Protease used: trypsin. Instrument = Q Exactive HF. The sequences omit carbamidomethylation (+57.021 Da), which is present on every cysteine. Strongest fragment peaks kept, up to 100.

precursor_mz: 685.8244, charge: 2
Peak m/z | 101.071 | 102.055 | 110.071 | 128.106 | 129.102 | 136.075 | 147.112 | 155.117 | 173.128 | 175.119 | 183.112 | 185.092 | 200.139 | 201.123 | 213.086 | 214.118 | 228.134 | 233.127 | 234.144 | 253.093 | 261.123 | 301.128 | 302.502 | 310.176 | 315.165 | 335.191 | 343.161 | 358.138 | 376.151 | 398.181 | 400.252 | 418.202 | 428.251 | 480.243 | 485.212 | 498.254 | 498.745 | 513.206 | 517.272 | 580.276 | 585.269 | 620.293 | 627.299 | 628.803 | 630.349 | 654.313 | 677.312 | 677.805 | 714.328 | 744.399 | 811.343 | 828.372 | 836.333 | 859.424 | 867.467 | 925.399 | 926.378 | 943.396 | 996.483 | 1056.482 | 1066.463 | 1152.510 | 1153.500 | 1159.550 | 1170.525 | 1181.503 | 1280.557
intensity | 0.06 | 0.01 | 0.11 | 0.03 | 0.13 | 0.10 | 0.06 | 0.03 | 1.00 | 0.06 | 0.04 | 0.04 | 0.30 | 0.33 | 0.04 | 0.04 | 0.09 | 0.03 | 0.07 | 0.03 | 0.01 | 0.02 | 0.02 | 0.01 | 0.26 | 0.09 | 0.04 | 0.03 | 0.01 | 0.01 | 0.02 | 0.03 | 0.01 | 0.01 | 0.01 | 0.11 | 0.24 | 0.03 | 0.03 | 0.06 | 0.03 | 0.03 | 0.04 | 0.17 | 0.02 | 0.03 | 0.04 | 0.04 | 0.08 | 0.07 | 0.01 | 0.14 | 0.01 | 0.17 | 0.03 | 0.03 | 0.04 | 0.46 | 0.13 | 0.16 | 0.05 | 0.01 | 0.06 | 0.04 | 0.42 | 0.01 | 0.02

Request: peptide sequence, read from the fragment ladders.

The precursor's neutral mass is 1369.634 Da, given m/z 685.8244 and charge 2+.

y series, read from the C-terminus, starting from water plus a proton (19.018):
y1 147.112: +128.094 = K
y2 234.144: +87.032 = S
y3 335.191: +101.047 = T
y4 498.254: +163.063 = Y
y5 627.299: +129.045 = E
y6 714.328: +87.029 = S
y7 828.372: +114.044 = N
y8 943.396: +115.024 = D
y9 1056.482: +113.086 = L/I
y10 1170.525: +114.043 = N
Last y -> MH+ (whole peptide): 200.12 = a gap consistent with L/I + S, or T + V

b series, N-terminal end first, starting from the mass of a proton (1.007):
b2 201.123: +200.116 = a gap consistent with L/I + S, or T + V
b3 315.165: +114.042 = N
b4 428.251: +113.086 = L/I

Result: <200.116>NLDNSEYTSK, incomplete where a mass is shown. L = Leu or Ile.

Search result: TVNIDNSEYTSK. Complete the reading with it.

TV weighs 200.116, for the gap of 200.116.
Total: 1369.636 Da calculated, 1369.634 Da from the precursor.

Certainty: 99%
Ion assignments:
  147.112 y1
  234.144 y2
  335.191 y3
  498.254 y4
  627.299 y5
  714.328 y6
  828.372 y7
  943.396 y8
  1056.482 y9
  1170.525 y10
  201.123 b2
  315.165 b3
  428.251 b4
  129.102 y1-H2O
  480.243 y4-H2O
  811.343 y7-NH3
  926.378 y8-NH3
  1152.510 y10-H2O
  1153.500 y10-NH3
  183.112 b2-H2O
  173.128 a2
  400.252 a4
  677.312 p-NH3^2
  200.139 NI-CO internal
  214.118 VN internal
  228.134 NI internal
  343.161 NID internal
  102.055 Imm-E
  136.075 Imm-Y
Likely co-fragmented peptide: DPYHDNLVNER [z=2] - y1 175.119, b2 213.086, b3 376.151, y3 418.202, b4 513.206, y4 517.272, y6 744.399, y7 859.424, y8 996.483, y9 1159.550